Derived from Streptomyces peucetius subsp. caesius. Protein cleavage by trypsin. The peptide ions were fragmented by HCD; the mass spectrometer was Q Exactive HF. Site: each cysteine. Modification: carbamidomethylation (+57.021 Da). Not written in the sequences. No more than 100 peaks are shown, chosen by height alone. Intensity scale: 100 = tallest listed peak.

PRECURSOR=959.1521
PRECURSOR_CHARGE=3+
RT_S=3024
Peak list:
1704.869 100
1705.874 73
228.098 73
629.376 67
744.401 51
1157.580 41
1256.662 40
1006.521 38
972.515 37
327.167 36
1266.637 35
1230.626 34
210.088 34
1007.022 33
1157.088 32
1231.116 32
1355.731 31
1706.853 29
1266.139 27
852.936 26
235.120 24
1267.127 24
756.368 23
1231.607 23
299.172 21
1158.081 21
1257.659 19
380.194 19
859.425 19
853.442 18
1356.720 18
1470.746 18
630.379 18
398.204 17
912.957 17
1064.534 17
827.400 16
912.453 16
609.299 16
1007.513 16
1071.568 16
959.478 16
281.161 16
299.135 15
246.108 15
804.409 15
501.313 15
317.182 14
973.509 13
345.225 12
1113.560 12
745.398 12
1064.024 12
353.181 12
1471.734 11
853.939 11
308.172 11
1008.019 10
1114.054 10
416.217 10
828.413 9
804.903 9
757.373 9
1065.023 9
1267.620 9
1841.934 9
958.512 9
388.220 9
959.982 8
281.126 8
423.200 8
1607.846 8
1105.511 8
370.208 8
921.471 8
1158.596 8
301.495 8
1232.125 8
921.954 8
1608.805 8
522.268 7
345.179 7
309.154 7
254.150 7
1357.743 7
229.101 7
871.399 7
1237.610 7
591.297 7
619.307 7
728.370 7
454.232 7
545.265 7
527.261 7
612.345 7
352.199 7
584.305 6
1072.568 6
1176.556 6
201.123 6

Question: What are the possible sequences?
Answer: GSTVAFSVDGIHPHDVGQVLDDQGVAVR
How sure: very high

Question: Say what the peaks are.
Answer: 1704.869: y16+, 1705.874: y16+ iso1, 228.098: b3-H2O+, 629.376: y6+, 744.401: y7+, 1157.580: y22++ iso1, 1256.662: y12+, 1006.521: y19++, 972.515: y9+, 327.167: b4-H2O+, 1266.637: y24++ iso1, 1230.626: y23++, 1007.022: y19++ iso1, 1157.088: y22++, 1355.731: y13+, 1266.139: y24++, 852.936: y16++, 235.120: int. HP, 1158.081: y22++ iso2, 1257.659: y12+ iso1, 859.425: y8+, 853.442: y16++ iso1, 1470.746: y14+, 630.379: y6+ iso1, 398.204: b5-H2O+, 912.957: y17-H2O++ iso1, 1064.534: y20++ iso1, 912.453: y17-H2O++, 1071.568: y10+, 246.108: b3+, 804.409: y15++, 501.313: y5+, 317.182: a4+, 345.225: y3+, 1113.560: y21++, 745.398: y7+ iso1, 1064.024: y20++, 853.939: y16++ iso2, 308.172: int. GIH, 1114.054: y21++ iso1, 416.217: b5+, 1841.934: y17+, 388.220: a5+, 423.200: int. DGIH, 1607.846: y15+, 921.471: y17++, 345.179: b4+, 229.101: b3-H2O+ iso1, 545.265: b6-H2O+, 612.345: y6-NH3+, 1072.568: y10+ iso1, 201.123: int. TV

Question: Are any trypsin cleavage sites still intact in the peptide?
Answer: No missed cleavages.